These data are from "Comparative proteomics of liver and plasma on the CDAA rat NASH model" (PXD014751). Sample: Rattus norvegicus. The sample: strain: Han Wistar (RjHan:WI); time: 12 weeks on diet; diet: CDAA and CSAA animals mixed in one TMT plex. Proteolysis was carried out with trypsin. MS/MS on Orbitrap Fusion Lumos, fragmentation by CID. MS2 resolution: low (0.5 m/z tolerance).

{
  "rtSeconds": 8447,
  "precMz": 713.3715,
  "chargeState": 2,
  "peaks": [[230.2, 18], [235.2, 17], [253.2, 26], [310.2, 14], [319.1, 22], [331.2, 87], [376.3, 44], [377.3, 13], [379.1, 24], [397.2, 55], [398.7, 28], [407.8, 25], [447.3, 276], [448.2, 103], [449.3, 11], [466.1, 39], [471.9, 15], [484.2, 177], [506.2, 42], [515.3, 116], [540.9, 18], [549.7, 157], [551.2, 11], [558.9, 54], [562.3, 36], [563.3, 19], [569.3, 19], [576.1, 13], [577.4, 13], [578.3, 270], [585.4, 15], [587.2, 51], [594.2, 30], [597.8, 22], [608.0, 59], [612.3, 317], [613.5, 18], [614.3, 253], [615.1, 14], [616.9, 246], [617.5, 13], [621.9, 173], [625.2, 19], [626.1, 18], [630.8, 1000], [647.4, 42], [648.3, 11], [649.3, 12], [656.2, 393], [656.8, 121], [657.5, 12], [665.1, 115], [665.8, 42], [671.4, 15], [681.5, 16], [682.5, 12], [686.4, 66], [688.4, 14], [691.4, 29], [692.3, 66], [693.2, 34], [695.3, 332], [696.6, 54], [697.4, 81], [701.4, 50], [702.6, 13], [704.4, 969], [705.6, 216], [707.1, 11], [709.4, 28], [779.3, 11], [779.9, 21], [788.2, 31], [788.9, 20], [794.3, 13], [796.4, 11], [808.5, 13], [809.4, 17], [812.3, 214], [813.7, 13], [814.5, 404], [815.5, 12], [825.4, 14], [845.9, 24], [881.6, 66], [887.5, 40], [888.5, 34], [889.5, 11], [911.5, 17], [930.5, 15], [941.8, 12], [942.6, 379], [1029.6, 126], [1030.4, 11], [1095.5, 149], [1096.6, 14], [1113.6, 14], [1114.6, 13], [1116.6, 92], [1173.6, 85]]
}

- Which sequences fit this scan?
  [+229.1629]-TPSVTVQSSGSF
Match confidence: 99%

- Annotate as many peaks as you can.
  253.2,y2
331.2,b1
379.1,y4-H2O
397.2,y4
466.1,y5-H2O
484.2,y5
515.3,b3
594.2,y6-H2O
612.3,y6
614.3,b4
697.4,b5-H2O
704.4,precursor-H2O^2
812.3,y8
814.5,b6
815.5,b6 isotope
942.6,b7
1029.6,b8
1030.4,b8 isotope
1095.5,y11
1096.6,y11 isotope
1116.6,b9
1173.6,b10

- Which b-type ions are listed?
  b1, b3, b4, b6, b7, b8, b9 and b10.